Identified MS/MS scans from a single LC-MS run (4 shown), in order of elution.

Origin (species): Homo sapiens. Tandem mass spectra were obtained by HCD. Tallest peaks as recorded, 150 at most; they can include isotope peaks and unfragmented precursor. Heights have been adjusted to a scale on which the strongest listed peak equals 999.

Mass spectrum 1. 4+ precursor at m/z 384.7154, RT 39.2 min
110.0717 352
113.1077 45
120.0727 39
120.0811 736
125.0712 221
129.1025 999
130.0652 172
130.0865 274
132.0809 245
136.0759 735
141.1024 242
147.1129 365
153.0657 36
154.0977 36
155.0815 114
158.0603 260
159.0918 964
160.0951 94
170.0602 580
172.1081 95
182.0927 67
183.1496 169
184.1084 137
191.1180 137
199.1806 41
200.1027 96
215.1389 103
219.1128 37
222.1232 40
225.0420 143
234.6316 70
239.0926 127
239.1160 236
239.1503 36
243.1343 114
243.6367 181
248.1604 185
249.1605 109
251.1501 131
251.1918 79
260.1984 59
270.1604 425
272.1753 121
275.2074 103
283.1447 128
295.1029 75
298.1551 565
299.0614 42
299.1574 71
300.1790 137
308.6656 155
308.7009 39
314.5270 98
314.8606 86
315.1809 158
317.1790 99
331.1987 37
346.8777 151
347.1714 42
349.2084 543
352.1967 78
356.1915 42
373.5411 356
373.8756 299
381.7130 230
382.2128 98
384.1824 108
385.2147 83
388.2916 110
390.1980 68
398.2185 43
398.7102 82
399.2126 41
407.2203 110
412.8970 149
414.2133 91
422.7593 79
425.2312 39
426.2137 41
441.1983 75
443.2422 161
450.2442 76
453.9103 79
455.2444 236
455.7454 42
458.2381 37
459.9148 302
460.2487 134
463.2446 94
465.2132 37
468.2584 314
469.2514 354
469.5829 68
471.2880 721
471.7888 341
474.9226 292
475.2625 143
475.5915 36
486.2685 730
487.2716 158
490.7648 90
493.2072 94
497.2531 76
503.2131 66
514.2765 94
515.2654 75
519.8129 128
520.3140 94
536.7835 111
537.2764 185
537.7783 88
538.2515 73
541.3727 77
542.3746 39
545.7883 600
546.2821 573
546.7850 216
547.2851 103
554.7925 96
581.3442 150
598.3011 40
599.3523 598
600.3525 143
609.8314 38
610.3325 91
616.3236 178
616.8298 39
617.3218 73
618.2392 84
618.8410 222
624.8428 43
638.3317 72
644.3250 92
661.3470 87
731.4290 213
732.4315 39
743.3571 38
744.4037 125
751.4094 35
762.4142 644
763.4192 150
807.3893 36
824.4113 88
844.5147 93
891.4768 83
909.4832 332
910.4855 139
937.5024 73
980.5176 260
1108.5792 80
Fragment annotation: y1 +K (147.1129), y2 +T (248.1604), y3 +T (349.2084), y4 +H (486.2685), y4^2 (243.6367), y5 +L (599.3523), y5^2 (300.1790), y6 +Y (762.4142), y6^2 (381.7130), y7 +F (909.4832), y7^2 (455.2444), y8 +A (980.5176), y8^2 (490.7648), y9 +Q (1108.5792), y9^2 (554.7925), b7^2 (469.2514), y1-H2O (129.1025), y1-NH3 (130.0865), y3-H2O (331.1987), y4-H2O (468.2584), y4-H2O^2 (234.6316), y5-H2O (581.3442), y6-H2O (744.4037), y7-H2O (891.4768), y9-H2O^2 (545.7883), y9-NH3^2 (546.2821), b5-NH3 (610.3325), QA-CO internal (172.1081), AF-CO internal (191.1180), QA internal (200.1027), AF internal (219.1128), HT internal (239.1160), LH internal (251.1501), QAF internal (347.1714), LHT internal (352.1967), YLH internal (414.2133), YLHT internal (515.2654), imm H (110.0717), imm F (120.0811), imm Y (136.0759), y6^2 M+1 (382.2128), y7^2 M+1 (455.7454), y4 M+1 (487.2716), y9-NH3^2 M+1 (546.7850), y9-NH3^2 M+2 (547.2851), y5 M+1 (600.3525), y6 M+1 (763.4192), y7 M+1 (910.4855)
Top hit: [Acetyl]-KTRQAFYLHTTK - very high

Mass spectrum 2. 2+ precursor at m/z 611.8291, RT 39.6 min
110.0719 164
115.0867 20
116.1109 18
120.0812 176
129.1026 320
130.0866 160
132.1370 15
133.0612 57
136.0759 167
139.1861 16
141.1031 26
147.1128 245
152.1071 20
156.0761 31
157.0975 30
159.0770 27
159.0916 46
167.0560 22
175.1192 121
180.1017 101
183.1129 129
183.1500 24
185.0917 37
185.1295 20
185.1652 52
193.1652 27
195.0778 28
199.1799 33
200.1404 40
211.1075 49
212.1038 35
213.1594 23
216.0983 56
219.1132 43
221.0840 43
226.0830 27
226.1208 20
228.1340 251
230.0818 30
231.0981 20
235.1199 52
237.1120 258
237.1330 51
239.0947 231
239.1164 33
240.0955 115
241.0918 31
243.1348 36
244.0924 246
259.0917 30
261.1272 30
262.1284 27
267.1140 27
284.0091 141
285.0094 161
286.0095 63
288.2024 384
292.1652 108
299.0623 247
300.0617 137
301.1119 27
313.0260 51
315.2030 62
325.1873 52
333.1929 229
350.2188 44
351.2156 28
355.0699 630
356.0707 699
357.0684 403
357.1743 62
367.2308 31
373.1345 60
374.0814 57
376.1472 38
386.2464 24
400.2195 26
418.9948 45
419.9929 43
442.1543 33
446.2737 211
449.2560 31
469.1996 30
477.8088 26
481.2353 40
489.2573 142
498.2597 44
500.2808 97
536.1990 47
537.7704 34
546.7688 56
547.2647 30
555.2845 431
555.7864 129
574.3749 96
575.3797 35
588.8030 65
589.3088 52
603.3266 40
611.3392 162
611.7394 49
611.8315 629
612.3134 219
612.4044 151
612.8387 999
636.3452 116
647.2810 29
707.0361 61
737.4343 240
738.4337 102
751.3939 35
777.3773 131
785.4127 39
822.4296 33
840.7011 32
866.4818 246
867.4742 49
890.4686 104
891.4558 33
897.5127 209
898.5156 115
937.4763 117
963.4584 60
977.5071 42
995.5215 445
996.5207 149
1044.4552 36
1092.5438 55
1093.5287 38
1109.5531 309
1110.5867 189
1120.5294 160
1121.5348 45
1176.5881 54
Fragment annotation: y1 +K (147.1128), y2 +W (333.1929), y3 +I (446.2737), y4 +K (574.3749), y5 +Y (737.4343), y6 +E (866.4818), y7 +E (995.5215), y7^2 (498.2597), y8 +N (1109.5531), y8^2 (555.2845), b2 +IN (228.1340), b3 +E (357.1743), b6 +EYK (777.3773), b7 +I (890.4686), y1-H2O (129.1026), y1-NH3 (130.0866), y7-H2O (977.5071), y7-H2O^2 (489.2573), y8-NH3 (1092.5438), y8-NH3^2 (546.7688), b2-NH3 (211.1075), b4-NH3 (469.1996), a2 (200.1404), NEE internal (373.1345), NEEY internal (536.1990), imm Y (136.0759), imm W (159.0916), y8^2 M+1 (555.7864), y4 M+1 (575.3797), y5 M+1 (738.4337), y7 M+1 (996.5207)
Top hit: INEEYKIWK - very high

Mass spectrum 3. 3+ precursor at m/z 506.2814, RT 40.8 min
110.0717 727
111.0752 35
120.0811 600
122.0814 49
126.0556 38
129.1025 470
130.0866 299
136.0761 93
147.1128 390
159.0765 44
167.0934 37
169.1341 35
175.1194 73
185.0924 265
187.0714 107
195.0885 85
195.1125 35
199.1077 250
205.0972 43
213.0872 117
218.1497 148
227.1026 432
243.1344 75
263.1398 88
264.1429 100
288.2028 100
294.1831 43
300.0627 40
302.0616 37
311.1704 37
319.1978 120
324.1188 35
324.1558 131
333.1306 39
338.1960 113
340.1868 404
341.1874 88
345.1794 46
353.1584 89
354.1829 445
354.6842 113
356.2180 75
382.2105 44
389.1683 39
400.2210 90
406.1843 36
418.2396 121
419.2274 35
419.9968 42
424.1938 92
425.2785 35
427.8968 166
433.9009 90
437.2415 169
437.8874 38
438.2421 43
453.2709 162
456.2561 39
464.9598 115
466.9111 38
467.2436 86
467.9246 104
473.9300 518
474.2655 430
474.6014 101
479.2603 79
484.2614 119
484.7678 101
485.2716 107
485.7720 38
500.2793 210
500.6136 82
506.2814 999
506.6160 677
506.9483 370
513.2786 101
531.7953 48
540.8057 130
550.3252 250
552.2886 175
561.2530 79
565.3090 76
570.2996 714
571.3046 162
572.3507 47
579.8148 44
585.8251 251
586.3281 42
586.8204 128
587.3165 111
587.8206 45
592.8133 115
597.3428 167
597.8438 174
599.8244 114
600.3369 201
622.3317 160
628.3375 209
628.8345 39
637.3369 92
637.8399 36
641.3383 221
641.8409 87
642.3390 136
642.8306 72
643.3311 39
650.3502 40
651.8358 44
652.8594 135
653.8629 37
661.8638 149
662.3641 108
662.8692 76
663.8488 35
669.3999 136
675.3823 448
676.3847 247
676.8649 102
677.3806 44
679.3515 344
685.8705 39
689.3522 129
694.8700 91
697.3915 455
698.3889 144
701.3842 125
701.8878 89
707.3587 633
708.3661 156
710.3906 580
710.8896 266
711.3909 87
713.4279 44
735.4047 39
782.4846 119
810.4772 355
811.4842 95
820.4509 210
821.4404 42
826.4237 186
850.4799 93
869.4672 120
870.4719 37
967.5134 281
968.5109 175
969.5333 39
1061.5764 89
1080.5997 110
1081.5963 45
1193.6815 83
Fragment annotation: y1 +K (147.1128), y2 +A (218.1497), y3 +T (319.1978), y4 +H (456.2561), y5 +G (513.2786), y6 +G (570.2996), y7 +H (707.3587), y7^2 (354.1829), y8 +I (820.4509), y9 +F (967.5134), y9^2 (484.2614), y10 +L (1080.5997), y10^2 (540.8057), y11 +L (1193.6815), y11^2 (597.3428), y12^2 +E (661.8638), y13^2 +P (710.3906), y13^3 (473.9300), b2 +PP (195.1125), b3 +E (324.1558), b4 +L (437.2415), b5 +L (550.3252), b6 +F (697.3915), b7 +I (810.4772), b10 +HGG (1061.5764), b11^2 +H (599.8244), b12^2 +T (650.3502), b13^2 +A (685.8705), y1-H2O (129.1025), y1-NH3 (130.0866), y6-H2O (552.2886), y7-H2O (689.3522), y7-H2O^2 (345.1794), y10-H2O^2 (531.7953), y12-H2O^2 (652.8594), y13-H2O^2 (701.3842), b4-H2O (419.2274), b12-H2O^2 (641.3383), b13-H2O^2 (676.8649), a6 (669.3999), a7 (782.4846), precursor-H2O^3 (500.2793), precursor^3 (506.2814), HG-CO internal (167.0934), HG internal (195.0885), PE-CO internal (199.1077), PE internal (227.1026), EL internal (243.1344), PEL internal (340.1868), GGHT internal (353.1584), ELL internal (356.2180), HGGH internal (389.1683), PELL internal (453.2709), PELLF internal (600.3369), PELLFI internal (713.4279), imm H (110.0717), imm F (120.0811), imm H M+1 (111.0752), PEL internal M+1 (341.1874), y7^2 M+1 (354.6842), b4 M+1 (438.2421), y13^3 M+1 (474.2655), y13^3 M+2 (474.6014), y9^2 M+1 (484.7678), y9^2 M+2 (485.2716), y9^2 M+3 (485.7720), precursor-H2O^3 M+1 (500.6136), precursor^3 M+1 (506.6160), precursor^3 M+2 (506.9483), y6 M+1 (571.3046), y11^2 M+1 (597.8438), b12-H2O^2 M+1 (641.8409), b12-H2O^2 M+2 (642.3390), y12^2 M+1 (662.3641), y12^2 M+2 (662.8692), b6 M+1 (698.3889), y13-H2O^2 M+1 (701.8878), y7 M+1 (708.3661), y13^2 M+1 (710.8896), y13^2 M+2 (711.3909), b7 M+1 (811.4842), y9 M+1 (968.5109), y10 M+1 (1081.5963)
Top hit: PPELLFIHGGHTAK - very high

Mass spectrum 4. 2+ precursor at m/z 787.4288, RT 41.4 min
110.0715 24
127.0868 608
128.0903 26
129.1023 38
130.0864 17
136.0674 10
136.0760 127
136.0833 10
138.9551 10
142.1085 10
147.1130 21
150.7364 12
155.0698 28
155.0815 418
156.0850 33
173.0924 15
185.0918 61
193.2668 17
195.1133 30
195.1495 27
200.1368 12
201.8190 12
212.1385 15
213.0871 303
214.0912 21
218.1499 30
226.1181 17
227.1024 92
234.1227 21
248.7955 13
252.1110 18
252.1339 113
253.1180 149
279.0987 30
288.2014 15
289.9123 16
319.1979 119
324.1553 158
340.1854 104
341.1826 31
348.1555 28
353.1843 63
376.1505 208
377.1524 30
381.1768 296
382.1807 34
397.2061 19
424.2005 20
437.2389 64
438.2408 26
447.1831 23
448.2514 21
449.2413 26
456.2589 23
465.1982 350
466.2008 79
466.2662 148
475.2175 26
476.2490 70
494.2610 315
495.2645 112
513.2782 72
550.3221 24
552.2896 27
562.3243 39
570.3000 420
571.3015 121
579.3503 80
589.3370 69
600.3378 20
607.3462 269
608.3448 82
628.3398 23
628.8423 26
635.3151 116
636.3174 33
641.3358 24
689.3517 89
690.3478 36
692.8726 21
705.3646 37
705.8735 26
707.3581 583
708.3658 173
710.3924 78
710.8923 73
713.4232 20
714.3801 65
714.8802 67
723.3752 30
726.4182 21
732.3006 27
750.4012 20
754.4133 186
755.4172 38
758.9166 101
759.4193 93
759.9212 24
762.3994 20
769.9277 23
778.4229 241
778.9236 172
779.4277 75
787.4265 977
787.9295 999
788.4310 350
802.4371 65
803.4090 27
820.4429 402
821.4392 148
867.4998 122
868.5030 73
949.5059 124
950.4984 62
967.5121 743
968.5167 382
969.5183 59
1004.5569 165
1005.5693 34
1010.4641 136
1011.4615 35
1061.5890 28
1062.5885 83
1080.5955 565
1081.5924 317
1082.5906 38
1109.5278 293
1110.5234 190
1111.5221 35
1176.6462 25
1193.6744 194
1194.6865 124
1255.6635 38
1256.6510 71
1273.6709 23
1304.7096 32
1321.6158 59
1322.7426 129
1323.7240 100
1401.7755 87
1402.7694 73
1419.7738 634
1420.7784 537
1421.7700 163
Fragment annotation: y1 +K (147.1130), y2 +A (218.1499), y3 +T (319.1979), y4 +H (456.2589), y5 +G (513.2782), y6 +G (570.3000), y7 +H (707.3581), y8 +I (820.4429), y9 +F (967.5121), y10 +L (1080.5955), y11 +L (1193.6744), y13 +PE (1419.7738), y13^2 (710.3924), y14^2 +P (758.9166), b2 +GP (155.0815), b3 +P (252.1339), b4 +E (381.1768), b5 +L (494.2610), b6 +L (607.3462), b7 +F (754.4133), b8 +I (867.4998), b9 +H (1004.5569), b12 +GGH (1255.6635), b14^2 +TA (714.3801), y1-H2O (129.1023), y1-NH3 (130.0864), y6-H2O (552.2896), y7-H2O (689.3517), y8-H2O (802.4371), y8-NH3 (803.4090), y9-H2O (949.5059), y10-H2O (1062.5885), y11-NH3 (1176.6462), y12-H2O (1304.7096), y13-H2O (1401.7755), y14-NH3^2 (750.4012), b3-H2O (234.1227), b5-H2O (476.2490), b6-H2O (589.3370), b14-H2O^2 (705.3646), a2 (127.0868), a4 (353.1843), a5 (466.2662), a6 (579.3503), a7 (726.4182), precursor-H2O^2 (778.4229), precursor^2 (787.4265), TA internal (173.0924), PP internal (195.1133), PE internal (227.1024), HGG internal (252.1110), PPE internal (324.1553), PEL internal (340.1854), PPEL internal (437.2389), PPELL internal (550.3221), PELLF internal (600.3378), PELLFI internal (713.4232), imm H (110.0715), a2 M+1 (128.0903), b2 M+1 (156.0850), b4 M+1 (382.1807), PPEL internal M+1 (438.2408), b5 M+1 (495.2645), y6 M+1 (571.3015), b6 M+1 (608.3448), y7 M+1 (708.3658), y13^2 M+1 (710.8923), b14^2 M+1 (714.8802), b7 M+1 (755.4172), y14^2 M+1 (759.4193), y14^2 M+2 (759.9212), precursor-H2O^2 M+1 (778.9236), precursor-H2O^2 M+2 (779.4277), precursor^2 M+1 (787.9295), precursor^2 M+2 (788.4310), y8 M+1 (821.4392), b8 M+1 (868.5030), y9 M+1 (968.5167), y9 M+2 (969.5183), b9 M+1 (1005.5693), y10 M+1 (1081.5924), y10 M+2 (1082.5906), y11 M+1 (1194.6865), y13-H2O M+1 (1402.7694), y13 M+1 (1420.7784), y13 M+2 (1421.7700)
Top hit: GPPELLFIHGGHTAK - very high